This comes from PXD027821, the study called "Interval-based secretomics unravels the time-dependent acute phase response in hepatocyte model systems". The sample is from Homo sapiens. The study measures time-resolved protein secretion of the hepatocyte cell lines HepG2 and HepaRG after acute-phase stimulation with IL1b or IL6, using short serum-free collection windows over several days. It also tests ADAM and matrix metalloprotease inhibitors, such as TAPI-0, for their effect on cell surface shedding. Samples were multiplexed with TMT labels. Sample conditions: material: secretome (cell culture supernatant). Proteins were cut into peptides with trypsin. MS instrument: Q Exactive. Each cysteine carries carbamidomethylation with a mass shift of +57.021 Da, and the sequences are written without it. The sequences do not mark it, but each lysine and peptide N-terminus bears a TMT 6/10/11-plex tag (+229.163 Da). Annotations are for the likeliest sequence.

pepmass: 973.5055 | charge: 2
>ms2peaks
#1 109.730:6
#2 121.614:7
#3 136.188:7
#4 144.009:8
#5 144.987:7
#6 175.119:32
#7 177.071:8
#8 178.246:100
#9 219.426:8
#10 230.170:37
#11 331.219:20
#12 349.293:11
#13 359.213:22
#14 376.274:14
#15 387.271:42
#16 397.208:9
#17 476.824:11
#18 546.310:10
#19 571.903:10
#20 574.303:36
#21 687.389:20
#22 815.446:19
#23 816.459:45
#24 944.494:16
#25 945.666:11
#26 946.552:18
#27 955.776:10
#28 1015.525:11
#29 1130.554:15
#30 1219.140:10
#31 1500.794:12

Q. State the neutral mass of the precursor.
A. 1944.996 Da, i.e. (m/z − 1.00728) × 2.

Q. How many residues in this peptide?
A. The peptide has 15 residues.

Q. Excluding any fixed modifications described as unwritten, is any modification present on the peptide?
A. None.

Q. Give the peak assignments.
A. y(1) at 175.12; y(3) at 387.27; y(7) at 816.46; b(1) at 359.21; b(3) at 574.30; b(4) at 687.39; b(5) at 815.45; b(6) at 944.49; b(7) at 1015.53; b(8) at 1130.55; a(1) at 331.22; a(3) at 546.31; cleaved tag at 230.17

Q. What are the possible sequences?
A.
* ESQLQEADSQVDLVR: 99%

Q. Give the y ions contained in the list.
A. y1, y3 and y7.